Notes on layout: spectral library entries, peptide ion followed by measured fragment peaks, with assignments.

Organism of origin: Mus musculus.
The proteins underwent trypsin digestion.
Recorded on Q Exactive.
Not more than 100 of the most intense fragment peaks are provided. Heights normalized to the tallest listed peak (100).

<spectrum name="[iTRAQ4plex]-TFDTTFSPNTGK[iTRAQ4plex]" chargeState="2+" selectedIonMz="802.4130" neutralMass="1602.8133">
<masses>110.071 112.087 120.081 125.071 126.055 133.043 136.075 138.055 145.109 157.108 158.092 159.091 163.119 175.119 185.092 188.151 195.113 202.131 212.103 212.140 213.087 216.182 218.162 228.183 232.142 244.092 244.178 246.157 246.194 254.161 255.145 256.145 258.193 260.137 272.171 284.139 288.204 291.215 297.154 299.135 303.134 313.115 317.193 318.111 332.159 348.236 350.134 358.220 360.236 362.251 370.175 388.268 393.227 399.191 404.298 444.170 446.234 449.283 454.279 459.268 468.285 480.300 487.263 505.256 508.252 519.254 522.283 546.295 562.262 563.329 572.354 576.276 591.291 600.348 609.299 618.343 642.371 645.296 659.379 660.381 666.321 669.369 674.326 682.315 687.383 689.322 692.337 719.289 736.306 737.300 747.413 760.357 783.362 839.403 888.416 894.481 918.409 919.411 926.439 1003.470</masses>
<heights>12 3 7 3 2 5 5 5 40 3 6 5 7 35 2 2 2 3 4 2 2 5 23 5 2 3 5 15 2 3 13 5 3 2 100 4 2 33 2 2 3 2 2 3 2 15 2 6 2 7 2 5 4 2 12 2 10 14 2 8 2 2 22 3 19 8 3 3 3 4 3 5 6 9 4 4 4 4 2 29 2 6 3 2 6 3 5 2 8 3 10 5 2 3 4 4 4 4 3 2</heights>
<annotation>"" "" "F immonium" "" "" "" "" "" "intact tag" "" "" "" "" "" "" "" "" "" "" "" "" "" "a1" "" "" "" "" "b1" "" "" "" "" "" "" "" "" "" "y1" "" "int(SPN)" "" "" "" "" "int(FSP)" "y2" "" "" "" "" "int(PNTG)" "" "b2" "" "" "" "" "y3" "" "" "" "" "" "" "b3" "" "" "y4-NH3" "" "y4" "" "" "b4-H2O" "" "b4" "" "y5-H2O" "" "" "y5" "" "" "" "" "" "" "b5-H2O" "" "" "" "y6" "" "" "b6-H2O" "" "y7" "" "" "b7-H2O" ""</annotation>
</spectrum>
How sure: very high, 99%

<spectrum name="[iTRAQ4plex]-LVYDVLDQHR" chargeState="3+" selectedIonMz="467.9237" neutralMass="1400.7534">
<masses>102.055 104.053 110.071 112.087 120.081 129.066 130.065 133.043 133.061 136.076 145.108 145.113 154.047 156.077 158.092 159.092 163.119 172.115 173.128 175.119 185.165 187.108 198.128 201.123 211.009 212.108 217.137 221.103 228.052 230.197 232.141 239.040 240.134 241.081 243.095 245.095 249.098 252.145 258.193 263.085 291.078 291.215 295.151 298.722 302.146 308.173 312.178 318.122 319.173 334.677 335.149 348.101 348.236 357.262 358.179 375.163 378.245 381.151 392.262 402.246 404.299 405.122 405.199 406.183 419.273 422.257 423.208 430.241 432.255 440.236 440.299 450.247 454.291 458.310 464.192 472.250 489.277 492.330 494.248 506.274 520.326 535.230 538.237 555.263 558.299 559.284 576.310 579.289 607.339 633.348 634.353 635.353 664.271 668.347 689.394 704.339 706.425 734.419 767.417 882.443</masses>
<heights>11 41 21 3 18 3 5 4 3 23 18 6 6 4 13 8 3 4 3 50 4 3 3 6 25 7 13 3 10 8 6 34 3 4 4 19 6 5 24 6 3 29 7 4 11 6 10 3 7 3 9 10 4 23 4 4 3 3 3 11 6 5 5 4 4 3 13 3 5 40 6 4 3 4 3 3 27 7 6 3 17 5 6 51 5 3 100 3 3 4 6 95 3 24 24 3 3 6 3 3</heights>
<annotation>"" "" "H immonium" "R-NH3 immonium" "" "" "" "" "" "Y immonium" "intact tag" "" "" "" "y1-NH3" "" "" "" "" "y1" "" "" "" "" "" "y3-NH3++" "" "" "" "a1" "" "" "" "" "" "" "" "" "b1" "" "" "" "y2-NH3" "" "" "" "y2" "" "" "y5++" "" "" "" "b2" "" "" "" "int(DQH)" "" "" "" "" "" "" "" "" "y3-NH3" "" "" "y3" "" "" "" "" "" "" "" "a3" "" "" "b3" "" "y4-NH3" "y4" "" "" "" "" "" "" "" "b4" "" "y5" "" "" "a5" "b5" "y6" "y7"</annotation>
</spectrum>
How sure: very high, 99%

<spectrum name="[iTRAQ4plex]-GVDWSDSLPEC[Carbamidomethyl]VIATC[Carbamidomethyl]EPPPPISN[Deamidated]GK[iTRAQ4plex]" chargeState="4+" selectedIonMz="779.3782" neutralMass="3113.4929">
<masses>102.055 110.071 120.081 126.055 130.065 133.043 136.076 145.109 159.092 167.118 171.077 175.119 183.149 185.129 195.113 199.071 199.108 202.130 211.144 224.103 227.103 232.111 244.129 260.106 262.085 272.070 273.204 290.081 291.215 296.124 300.119 301.200 308.196 315.112 348.236 359.138 367.197 373.190 373.220 380.720 387.133 388.267 391.128 395.192 395.228 405.251 413.203 413.239 416.226 417.259 429.246 458.206 459.269 461.246 462.165 463.264 477.773 485.322 486.202 486.303 502.303 510.256 526.299 532.285 550.296 557.238 571.289 574.312 599.286 602.307 607.305 663.380 670.323 671.327 689.339 704.361 742.424 753.362 759.430 760.433 786.356 800.501 804.365 839.476 856.486 857.486 863.402 873.387 891.398 936.528 954.538 958.475 976.488 986.470 1004.481 1051.592 1100.608 1230.577 1299.599 1415.763</masses>
<heights>5 6 4 12 4 16 5 8 6 10 4 5 11 4 12 5 14 4 6 6 35 9 12 8 12 4 5 14 21 47 5 11 5 6 100 12 5 5 5 13 49 5 5 17 5 6 5 5 76 5 70 7 6 7 4 26 37 4 25 6 5 19 42 7 53 4 6 6 13 22 11 10 7 10 13 13 8 4 4 44 4 7 48 10 4 61 5 60 54 4 26 6 10 54 56 26 6 5 7 5</heights>
<annotation>"E immonium" "" "" "" "" "C(cam) immonium" "" "intact tag" "W immonium" "int(PP-CO)" "" "" "int(LP-CO)" "int(IA)" "int(PP)" "" "int(PE-CO)" "b1" "int(LP)" "" "int(PE)" "int(C[Carbamidomethyl]V-CO)" "" "int(C[Carbamidomethyl]V)" "int(TC[Carbamidomethyl])" "int(EC[Carbamidomethyl]-H2O)" "a2" "int(EC[Carbamidomethyl])" "y1" "" "" "b2" "int(PPI)" "" "y2" "" "" "int(C[Carbamidomethyl]VI)" "" "y6++" "int(PEC[Carbamidomethyl])" "" "int(TC[Carbamidomethyl]E)" "" "int(PPIS)" "int(PPPI)" "int(DSLP)" "" "b3" "" "y7++" "" "" "" "int(ATC[Carbamidomethyl]E)" "y3" "y8++" "" "int(PEC[Carbamidomethyl]V)" "" "int(PPPPI)" "int(PPISN[Deamidated])" "y9++" "y4-H2O" "y4" "" "" "a4" "int(PEC[Carbamidomethyl]VI)" "b4" "int(PPPISN[Deamidated])" "y5" "int(PEC[Carbamidomethyl]VIA)" "b5-H2O" "b5" "" "y6-H2O" "" "" "y6" "b6-H2O" "" "b6" "y7-H2O" "" "y7" "a7" "b7-H2O" "b7" "y8-H2O" "y8" "" "a8" "b8-H2O" "b8" "y9" "" "b10" "" ""</annotation>
</spectrum>
How sure: very high, 99%

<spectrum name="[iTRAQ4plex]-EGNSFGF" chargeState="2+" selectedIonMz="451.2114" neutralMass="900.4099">
<masses>101.071 102.055 104.053 110.071 120.081 129.102 130.050 130.065 133.043 136.076 145.108 145.114 158.092 159.092 166.086 171.113 175.119 177.102 178.211 181.097 183.113 185.165 197.129 199.108 201.124 205.097 206.643 213.087 215.139 223.108 228.181 229.118 232.141 244.178 246.157 246.193 247.108 248.161 249.159 256.123 257.623 258.194 259.152 262.159 271.177 274.152 274.187 277.154 278.150 286.640 288.203 291.215 296.190 301.199 304.704 307.144 331.173 345.226 348.200 360.236 372.235 373.221 395.252 401.287 416.205 417.219 417.246 433.235 434.219 445.217 456.295 457.291 463.209 472.288 473.287 478.240 490.262 496.253 501.279 502.237 504.254 514.238 514.310 523.312 530.330 532.249 556.356 572.316 589.330 627.319 633.313 634.296 651.324 661.309 679.315 685.400 690.345 702.413 736.339 803.460</masses>
<heights>4 9 3 15 100 2 3 2 3 25 26 8 6 7 56 3 35 25 3 4 3 2 3 3 5 3 5 6 4 22 13 4 3 3 8 3 3 3 6 3 4 3 5 7 5 13 3 3 3 8 9 54 8 9 4 7 4 6 3 7 3 3 5 2 6 5 3 19 42 30 3 11 3 2 5 5 4 3 10 3 19 33 3 5 4 34 3 12 3 2 4 4 7 6 3 3 3 4 3 3</heights>
<annotation>"" "E immonium" "" "" "F immonium" "" "" "" "" "" "intact tag" "" "" "" "y1" "" "" "" "" "" "" "" "" "" "" "y2-H2O" "" "" "" "y2" "" "" "" "" "a1" "" "" "" "" "" "" "" "" "" "" "b1" "" "" "" "" "" "" "" "" "" "" "b2" "" "" "" "" "" "" "" "" "a3" "" "" "" "b3" "" "" "" "" "" "" "" "" "" "" "a4" "b4-H2O" "" "" "" "b4" "" "" "" "" "" "" "a5" "b5-H2O" "b5" "" "" "" "b6" ""</annotation>
</spectrum>
How sure: very high, 98%

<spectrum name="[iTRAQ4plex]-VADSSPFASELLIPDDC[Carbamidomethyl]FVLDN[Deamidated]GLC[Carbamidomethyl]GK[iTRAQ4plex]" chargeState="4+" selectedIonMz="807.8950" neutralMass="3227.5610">
<masses>102.055 104.053 110.071 120.081 130.065 133.043 136.076 145.109 159.092 175.119 183.149 199.071 199.108 199.180 211.144 213.087 215.139 217.082 217.134 226.118 227.103 228.182 245.128 258.108 258.193 262.151 280.112 291.215 308.106 325.187 328.114 337.185 342.178 345.140 348.236 351.183 356.145 377.179 385.186 388.267 397.134 404.299 405.177 407.175 424.717 430.239 448.214 459.232 460.149 460.236 488.144 494.746 503.752 508.267 517.275 530.349 534.303 544.202 551.368 559.268 561.352 565.272 568.283 586.295 587.354 604.307 605.350 607.219 621.351 635.213 674.437 678.373 706.285 718.429 734.283 773.432 793.400 848.430 881.491 889.365 908.427 919.464 920.485 962.513 963.516 988.491 1003.505 1006.499 1021.511 1026.418 1044.424 1045.424 1048.565 1117.528 1120.582 1135.539 1150.449 1248.621 1360.557 1361.712</masses>
<heights>14 11 13 54 9 18 51 23 43 17 10 10 9 10 9 13 8 11 8 22 29 11 8 19 8 8 9 100 10 9 47 8 21 9 46 26 11 8 8 13 14 36 16 8 18 24 16 8 14 32 27 25 11 55 10 8 8 14 24 29 20 8 12 47 8 57 20 20 16 26 14 65 12 19 15 8 56 28 9 12 48 30 13 8 11 18 9 8 39 7 9 16 8 13 15 38 9 19 8 9</heights>
<annotation>"E immonium" "" "" "F immonium" "" "C(cam) immonium" "" "intact tag" "" "" "int(IP-CO)" "int(SE-H2O)" "" "" "int(IP)" "int(PD)" "" "int(SE)" "int(PF-CO)" "" "" "" "int(PF)" "" "" "" "int(C[Carbamidomethyl]F-CO)" "y1" "int(C[Carbamidomethyl]F)" "" "int(PDD)" "" "" "" "y2" "" "" "" "" "" "" "" "" "int(C[Carbamidomethyl]FV)" "" "b3" "" "" "" "" "int(PDDC[Carbamidomethyl])" "" "" "y3" "b4" "" "" "" "" "" "" "" "" "b5-H2O" "" "b5" "" "" "y4" "int(PDDC[Carbamidomethyl]F)" "" "y5" "" "" "int(PDDC[Carbamidomethyl]FV)" "" "y6" "b7" "" "" "y7" "b8" "" "" "" "b9-H2O" "y8-H2O" "b9" "y8" "" "" "" "" "b10-H2O" "y9" "b10" "" "b11" "" "b12"</annotation>
</spectrum>
How sure: very high, 99%